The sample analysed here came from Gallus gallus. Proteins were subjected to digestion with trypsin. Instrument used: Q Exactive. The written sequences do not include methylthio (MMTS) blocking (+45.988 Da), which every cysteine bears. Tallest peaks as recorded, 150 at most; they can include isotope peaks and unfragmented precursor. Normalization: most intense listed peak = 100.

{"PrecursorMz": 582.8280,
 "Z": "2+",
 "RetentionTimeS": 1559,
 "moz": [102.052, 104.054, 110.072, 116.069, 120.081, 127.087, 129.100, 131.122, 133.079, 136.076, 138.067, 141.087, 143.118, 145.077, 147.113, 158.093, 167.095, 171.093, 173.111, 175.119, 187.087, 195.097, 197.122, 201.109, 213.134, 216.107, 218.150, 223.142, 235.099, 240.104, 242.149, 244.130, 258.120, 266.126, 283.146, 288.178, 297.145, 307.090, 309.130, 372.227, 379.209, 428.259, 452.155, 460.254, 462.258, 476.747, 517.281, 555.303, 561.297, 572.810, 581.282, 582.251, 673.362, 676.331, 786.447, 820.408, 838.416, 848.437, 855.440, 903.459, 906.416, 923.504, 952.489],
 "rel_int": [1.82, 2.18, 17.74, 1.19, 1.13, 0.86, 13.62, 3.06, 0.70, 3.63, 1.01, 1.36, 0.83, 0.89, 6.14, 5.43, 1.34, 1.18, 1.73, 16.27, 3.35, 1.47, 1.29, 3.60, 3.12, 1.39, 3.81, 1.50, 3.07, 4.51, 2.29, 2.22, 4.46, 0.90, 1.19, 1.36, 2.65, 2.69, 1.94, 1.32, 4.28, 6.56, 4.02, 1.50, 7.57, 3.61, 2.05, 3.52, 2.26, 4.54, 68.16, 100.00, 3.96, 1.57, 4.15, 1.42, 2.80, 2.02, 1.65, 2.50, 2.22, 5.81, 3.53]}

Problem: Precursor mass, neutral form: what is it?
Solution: Neutral mass = 2 × (m/z − 1.00728) = 1163.641 Da.

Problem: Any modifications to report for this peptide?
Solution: No, none.

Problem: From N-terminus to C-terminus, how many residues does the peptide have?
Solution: It contains 10 residues.

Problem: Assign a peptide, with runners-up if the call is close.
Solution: LQHLNQNVAK (very high, 99%)

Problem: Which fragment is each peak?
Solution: y1 +K at 147.113, y2 +A at 218.150, y6 at 673.362, y7 +L at 786.447, y8 +H at 923.504, y8^2 at 462.258, b2 +LQ at 242.149, b3 +H at 379.209, b7 at 848.437, immonium H at 110.072